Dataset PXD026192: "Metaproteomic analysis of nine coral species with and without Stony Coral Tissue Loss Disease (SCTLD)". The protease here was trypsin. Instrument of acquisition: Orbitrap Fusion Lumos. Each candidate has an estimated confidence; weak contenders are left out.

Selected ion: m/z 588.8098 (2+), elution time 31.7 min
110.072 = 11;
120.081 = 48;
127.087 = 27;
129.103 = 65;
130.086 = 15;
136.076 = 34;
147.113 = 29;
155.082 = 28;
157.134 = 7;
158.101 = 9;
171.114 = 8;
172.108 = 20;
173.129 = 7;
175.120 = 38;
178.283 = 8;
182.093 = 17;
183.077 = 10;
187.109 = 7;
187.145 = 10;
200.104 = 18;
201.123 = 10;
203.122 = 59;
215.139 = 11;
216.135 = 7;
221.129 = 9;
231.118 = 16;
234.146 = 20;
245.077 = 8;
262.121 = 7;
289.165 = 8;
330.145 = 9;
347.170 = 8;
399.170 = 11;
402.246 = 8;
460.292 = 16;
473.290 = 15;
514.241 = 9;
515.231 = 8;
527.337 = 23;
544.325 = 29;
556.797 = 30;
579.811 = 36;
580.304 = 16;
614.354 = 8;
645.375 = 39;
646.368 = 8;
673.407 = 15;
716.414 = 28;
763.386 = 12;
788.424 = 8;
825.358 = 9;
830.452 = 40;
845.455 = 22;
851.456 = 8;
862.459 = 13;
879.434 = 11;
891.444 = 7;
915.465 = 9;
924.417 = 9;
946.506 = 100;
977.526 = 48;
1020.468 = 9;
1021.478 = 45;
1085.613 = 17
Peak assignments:
m/z 175.120: y(1)
m/z 289.165: y(2)
m/z 402.246: y(3)
m/z 473.290: y(4)
m/z 645.375: y(6)
m/z 716.414: y(7)
m/z 830.452: y(8)
m/z 977.526: y(9)
m/z 200.104: b(2)
m/z 347.170: b(3)
m/z 182.093: b(2)-18
m/z 183.077: b(2)-17
m/z 330.145: b(3)-17
m/z 514.241: b(5)-18
m/z 515.231: b(5)-17
m/z 172.108: a(2)
m/z 579.811: prec-18(2+)
m/z 580.304: prec-17(2+)
m/z 120.081: imm F
Peptide: QAFNAATAINR (98%)
Modifications: none
Calculated mass: 1175.6047 Da
Cleavages seen: 8 of 10
Neutral mass: 1175.605 Da
Residues whose order the peaks leave open: Q1-A2, A6-T7